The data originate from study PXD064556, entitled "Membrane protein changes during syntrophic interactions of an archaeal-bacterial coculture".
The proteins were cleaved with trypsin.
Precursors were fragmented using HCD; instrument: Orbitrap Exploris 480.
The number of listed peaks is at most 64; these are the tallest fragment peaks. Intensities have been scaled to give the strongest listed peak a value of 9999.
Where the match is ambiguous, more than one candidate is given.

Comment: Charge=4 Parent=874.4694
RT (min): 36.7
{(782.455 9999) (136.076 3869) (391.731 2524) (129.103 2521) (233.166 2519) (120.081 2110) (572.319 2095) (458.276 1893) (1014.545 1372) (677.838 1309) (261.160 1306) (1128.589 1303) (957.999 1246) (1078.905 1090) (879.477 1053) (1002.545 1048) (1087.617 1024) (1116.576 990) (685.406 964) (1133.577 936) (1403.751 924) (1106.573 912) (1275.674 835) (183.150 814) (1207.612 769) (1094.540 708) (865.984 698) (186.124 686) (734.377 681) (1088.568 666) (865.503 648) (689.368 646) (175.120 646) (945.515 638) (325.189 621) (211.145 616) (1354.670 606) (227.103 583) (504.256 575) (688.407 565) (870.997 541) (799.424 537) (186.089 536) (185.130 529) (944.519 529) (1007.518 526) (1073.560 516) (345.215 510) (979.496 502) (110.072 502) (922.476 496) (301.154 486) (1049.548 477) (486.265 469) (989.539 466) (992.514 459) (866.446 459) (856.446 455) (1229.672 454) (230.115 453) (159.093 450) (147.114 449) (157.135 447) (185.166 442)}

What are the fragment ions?
y1: 175.120
y4: 458.276
y5: 572.319
y6: 685.406
y7: 782.455
y7(2+): 391.731
y8: 945.515
y9: 1002.545
y10: 1116.576
y11: 1229.672
y16(2+): 922.476
y17(2+): 957.999
y26(2+): 1403.751
y31(3+): 1078.905
b2: 261.160
b7: 689.368
b10: 1014.545
b12: 1128.589
b14: 1354.670
b14(2+): 677.838
b15(2+): 734.377
b22(2+): 1133.577
b25(2+): 1275.674
b13-18: 1207.612
a2: 233.166
internal IA-28: 157.135
internal PL-28: 183.150
internal IA: 185.130
internal GAG: 186.089
internal GK: 186.124
internal PL: 211.145
internal PE: 227.103
internal PLN: 325.189
imm(F): 120.081
imm(Y): 136.076

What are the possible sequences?
1) IFN[Deamidated]GAGKPLDGGPEIIAEEKLDINGYPLNPVSR - fairly high

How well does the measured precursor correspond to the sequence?
We calculate m/z 874.4596, so the error is +11.2 ppm.

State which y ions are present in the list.
y1, y4, y5, y6, y7, y8, y9, y10, y11, y16, y17, y26 and y31.